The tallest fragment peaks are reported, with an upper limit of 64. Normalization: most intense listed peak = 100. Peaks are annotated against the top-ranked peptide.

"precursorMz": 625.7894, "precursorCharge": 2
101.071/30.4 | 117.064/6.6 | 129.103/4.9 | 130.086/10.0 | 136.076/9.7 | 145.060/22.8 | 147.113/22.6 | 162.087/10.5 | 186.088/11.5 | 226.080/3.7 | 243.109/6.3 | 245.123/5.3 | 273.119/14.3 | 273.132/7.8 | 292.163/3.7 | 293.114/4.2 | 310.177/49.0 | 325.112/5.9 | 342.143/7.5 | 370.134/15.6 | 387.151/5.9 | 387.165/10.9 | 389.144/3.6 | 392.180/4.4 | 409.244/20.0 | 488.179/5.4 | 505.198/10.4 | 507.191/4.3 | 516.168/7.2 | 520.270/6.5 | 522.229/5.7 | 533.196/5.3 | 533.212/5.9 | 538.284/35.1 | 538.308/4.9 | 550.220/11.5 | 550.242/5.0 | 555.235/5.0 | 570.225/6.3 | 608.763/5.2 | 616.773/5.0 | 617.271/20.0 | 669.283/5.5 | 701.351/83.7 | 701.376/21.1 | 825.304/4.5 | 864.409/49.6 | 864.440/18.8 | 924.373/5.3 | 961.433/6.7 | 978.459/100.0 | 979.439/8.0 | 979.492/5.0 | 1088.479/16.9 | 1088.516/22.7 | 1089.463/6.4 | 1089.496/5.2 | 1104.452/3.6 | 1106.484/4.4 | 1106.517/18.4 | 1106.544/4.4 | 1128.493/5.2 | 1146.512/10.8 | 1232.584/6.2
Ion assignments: {"y1 +K": 147.113, "y2 +Y": 310.177, "y3 +V": 409.244, "y4 +E": 538.284, "y5 +Y": 701.351, "y6 +Y": 864.409, "y7 +N": 978.459, "y8 +Q": 1106.517, "b2 +SG": 145.060, "b3 +Q": 273.119, "b4 +N": 387.165, "b5 +Y": 550.220, "b9": 1104.452, "y1-H2O": 129.103, "y1-NH3": 130.086, "y2-H2O": 292.163, "y4-H2O": 520.270, "y7-NH3": 961.433, "y8-H2O": 1088.516, "y8-NH3": 1089.496, "y9-NH3": 1146.512, "b4-NH3": 370.134, "b5-NH3": 533.196, "b7-NH3": 825.304, "b8-NH3": 924.373, "a2": 117.064, "a3": 245.123, "a5": 522.229, "precursor-H2O^2": 616.773, "precursor-NH3^2": 617.271, "internal-GQ": 186.088, "internal-QN": 243.109, "internal-YE": 293.114, "internal-YEV": 392.180, "imm Q": 101.071, "imm Y": 136.076}
Candidates, best first:
1. SGQNYYEVYK: 99%
Modified residues: none
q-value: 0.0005
Taxon: Opisthorchis viverrini
Precursor neutral mass: 1249.564 Da
Order not fixed by the main ion series: S1-G2

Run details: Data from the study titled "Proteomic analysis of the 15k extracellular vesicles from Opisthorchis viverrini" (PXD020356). Species sampled: Opisthorchis viverrini. Sample conditions: material: extracellular vesicles pelleting at 15,000 g (microvesicles); extract: EV cargo (luminal) proteins. Protease for the digest: trypsin. The instrument was TripleTOF 6600.